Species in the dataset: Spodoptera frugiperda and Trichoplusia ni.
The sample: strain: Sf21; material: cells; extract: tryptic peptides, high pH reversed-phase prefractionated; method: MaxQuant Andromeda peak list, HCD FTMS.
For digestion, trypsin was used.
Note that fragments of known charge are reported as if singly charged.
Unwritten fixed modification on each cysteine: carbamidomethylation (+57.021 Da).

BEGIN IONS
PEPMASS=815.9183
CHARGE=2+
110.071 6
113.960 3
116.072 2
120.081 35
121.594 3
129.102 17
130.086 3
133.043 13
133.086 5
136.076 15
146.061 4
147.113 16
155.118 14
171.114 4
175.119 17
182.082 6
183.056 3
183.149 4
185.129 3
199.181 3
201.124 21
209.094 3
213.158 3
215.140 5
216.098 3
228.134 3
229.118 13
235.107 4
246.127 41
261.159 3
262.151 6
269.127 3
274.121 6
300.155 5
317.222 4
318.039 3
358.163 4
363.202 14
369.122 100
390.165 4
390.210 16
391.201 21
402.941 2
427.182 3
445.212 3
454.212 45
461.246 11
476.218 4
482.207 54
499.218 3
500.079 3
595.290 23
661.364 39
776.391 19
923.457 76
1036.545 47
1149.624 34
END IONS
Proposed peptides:
1. (pyro)-QPCILIFDSLAGASR | very high, 99%
Mods: cyclisation to pyroglutamate on the N-terminus
Molecular formula: C72H115N19O22S
Theoretical neutral mass: 1629.8185 Da
Precursor error: +2.2 ppm
Matched intensity: 75%
Cleavages seen: 11 of 14
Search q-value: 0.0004
Peak labels: imm. F 120.081 | imm. C(cam) 133.043 | y1 175.119 | int. LA 185.129 | int. SL 201.124 | b2 209.094 | int. GAS 216.098 | int. CI-CO 246.127 | int. IF 261.159 | y2 262.151 | int. CI 274.121 | b3 369.122 | y4 390.210 | a4 454.212 | y5 461.246 | b4 482.207 | b5 595.290 | y7 661.364 | y8 776.391 | y9 923.457 | y10 1036.545 | y11 1149.624